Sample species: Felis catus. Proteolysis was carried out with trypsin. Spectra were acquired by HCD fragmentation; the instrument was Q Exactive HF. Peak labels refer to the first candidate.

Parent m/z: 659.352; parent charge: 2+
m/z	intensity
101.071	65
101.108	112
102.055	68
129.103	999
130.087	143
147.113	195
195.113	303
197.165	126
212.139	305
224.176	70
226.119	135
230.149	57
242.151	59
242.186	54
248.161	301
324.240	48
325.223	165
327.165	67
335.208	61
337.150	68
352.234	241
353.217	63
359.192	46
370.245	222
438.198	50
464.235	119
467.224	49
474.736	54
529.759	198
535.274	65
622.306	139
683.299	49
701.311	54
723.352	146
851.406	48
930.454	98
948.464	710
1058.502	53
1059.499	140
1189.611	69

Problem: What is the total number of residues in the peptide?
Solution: The peptide is 12 residues long.

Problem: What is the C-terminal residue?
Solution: That is lysine (K).

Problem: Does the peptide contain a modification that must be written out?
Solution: The answer is no.

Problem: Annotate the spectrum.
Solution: 101.071 (imm Q), 101.108 (a1), 102.055 (imm E), 129.103 (y1-18), 130.087 (y1-17), 147.113 (y1), 224.176 (b2-18), 226.119 (QP internal), 230.149 (y2-18), 242.151 (IQ internal), 242.186 (b2), 248.161 (y2), 327.165 (PQT internal), 352.234 (b3-18), 353.217 (b3-17), 359.192 (y3-18), 370.245 (b3), 464.235 (y4), 474.736 (y9(2+)), 529.759 (y10-18(2+)), 535.274 (y5), 622.306 (y6), 723.352 (y7), 851.406 (y8), 930.454 (y9-18), 948.464 (y9), 1059.499 (y10-17), 1189.611 (y11)

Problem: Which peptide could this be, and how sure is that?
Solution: KIQPQTSASETK
Estimated confidence: 99%
Other contenders: none

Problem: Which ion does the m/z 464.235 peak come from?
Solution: The peak at m/z 464.235 is assigned to y4, which represents the last 4 residues (SETK), charge 1+.